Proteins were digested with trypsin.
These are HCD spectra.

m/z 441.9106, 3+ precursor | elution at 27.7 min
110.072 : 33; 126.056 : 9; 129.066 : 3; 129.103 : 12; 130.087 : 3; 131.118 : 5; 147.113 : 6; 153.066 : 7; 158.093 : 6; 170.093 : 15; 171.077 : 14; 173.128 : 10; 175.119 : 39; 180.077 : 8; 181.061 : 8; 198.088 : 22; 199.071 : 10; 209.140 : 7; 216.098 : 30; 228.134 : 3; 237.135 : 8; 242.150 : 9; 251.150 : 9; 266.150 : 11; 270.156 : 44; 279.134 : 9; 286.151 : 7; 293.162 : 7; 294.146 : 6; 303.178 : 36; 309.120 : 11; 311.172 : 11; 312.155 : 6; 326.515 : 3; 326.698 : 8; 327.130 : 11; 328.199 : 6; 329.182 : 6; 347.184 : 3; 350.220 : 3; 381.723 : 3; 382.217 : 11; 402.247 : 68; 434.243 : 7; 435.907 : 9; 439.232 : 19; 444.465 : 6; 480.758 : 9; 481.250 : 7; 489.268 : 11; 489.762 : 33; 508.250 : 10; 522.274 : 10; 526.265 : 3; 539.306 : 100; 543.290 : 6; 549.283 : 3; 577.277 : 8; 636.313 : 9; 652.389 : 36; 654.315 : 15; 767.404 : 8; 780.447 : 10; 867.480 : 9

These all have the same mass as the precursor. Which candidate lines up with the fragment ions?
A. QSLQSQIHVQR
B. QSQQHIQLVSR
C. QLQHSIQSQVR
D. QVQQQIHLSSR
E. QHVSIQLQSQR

A = QSLQSQIHVQR. Matches among the b and y ions: 12 for A, 2 for B, 3 for C, 2 for D and 3 for E.

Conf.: confident
Labelled peaks: y(1) = 175.119, y(2) = 303.178, y(3) = 402.247, y(4) = 539.306, y(4)(2+) = 270.156, y(5) = 652.389, y(5)(2+) = 326.698, y(6) = 780.447, y(7) = 867.480, y(7)(2+) = 434.243, b(2) = 216.098, b(3) = 329.182, y(1)-17 = 158.093, y(2)-17 = 286.151, y(4)-17 = 522.274, y(6)-17(2+) = 382.217, y(8)-18(2+) = 489.268, y(8)-17(2+) = 489.762, b(2)-18 = 198.088, b(2)-17 = 199.071, b(3)-18 = 311.172, b(3)-17 = 312.155, b(4)-18 = 439.232, b(5)-18 = 526.265, b(6)-18 = 654.315, b(7)-18 = 767.404, parent-18(3+) = 435.907, internal-HV-28 = 209.140, internal-VQ = 228.134, internal-HV = 237.135, internal-LQ = 242.150, internal-IH = 251.150, internal-IHV = 350.220, immonium H = 110.072